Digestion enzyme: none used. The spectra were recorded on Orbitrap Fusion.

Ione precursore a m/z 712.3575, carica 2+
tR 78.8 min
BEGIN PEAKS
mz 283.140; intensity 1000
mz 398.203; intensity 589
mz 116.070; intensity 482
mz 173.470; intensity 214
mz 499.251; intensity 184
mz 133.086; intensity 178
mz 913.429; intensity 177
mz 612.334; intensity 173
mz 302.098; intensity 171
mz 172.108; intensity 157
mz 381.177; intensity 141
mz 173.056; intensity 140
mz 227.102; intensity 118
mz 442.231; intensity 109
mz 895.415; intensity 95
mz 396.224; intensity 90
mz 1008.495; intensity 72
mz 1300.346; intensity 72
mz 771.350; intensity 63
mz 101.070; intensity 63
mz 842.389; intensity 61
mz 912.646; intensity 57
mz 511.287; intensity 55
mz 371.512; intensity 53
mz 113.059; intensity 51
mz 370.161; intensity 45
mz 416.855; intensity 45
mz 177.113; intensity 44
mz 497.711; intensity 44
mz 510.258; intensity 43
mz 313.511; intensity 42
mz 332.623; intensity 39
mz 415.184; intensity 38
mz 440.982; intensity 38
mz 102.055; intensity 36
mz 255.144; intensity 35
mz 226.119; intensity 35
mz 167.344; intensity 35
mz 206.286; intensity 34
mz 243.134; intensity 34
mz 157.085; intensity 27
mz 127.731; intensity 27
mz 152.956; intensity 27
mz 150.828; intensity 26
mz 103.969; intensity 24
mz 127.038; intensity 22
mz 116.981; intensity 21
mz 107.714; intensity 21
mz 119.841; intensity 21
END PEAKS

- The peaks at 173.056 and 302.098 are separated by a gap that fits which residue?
  The gap equals 129.042 and corresponds to glutamate (E), which has a residue mass of 129.043.

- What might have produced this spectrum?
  {"GDEIGLDAAALPGQP": "99%"}

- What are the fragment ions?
  116.070 is y1 +P, 398.203 is y4 +PGQ, 511.287 is y5 +L, 173.056 is b2 +GD, 302.098 is b3 +E, 415.184 is b4 +I, 771.350 is b8, 842.389 is b9 +A, 913.429 is b10 +A, 226.119 is y2-H2O, 227.102 is y2-NH3, 283.140 is y3-H2O, 381.177 is y4-NH3, 895.415 is b10-H2O, 1008.495 is b11-H2O, 243.134 is internal-EI, 396.224 is internal-LPGQ, 101.070 is imm Q, 102.055 is imm E

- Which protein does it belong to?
  Amino acid transporter heavy chain SLC3A2 (SLC3A2, P08195), residues 469 to 483.

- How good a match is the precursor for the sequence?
  Theoretical m/z = 712.3568, thus error = +1.0 ppm.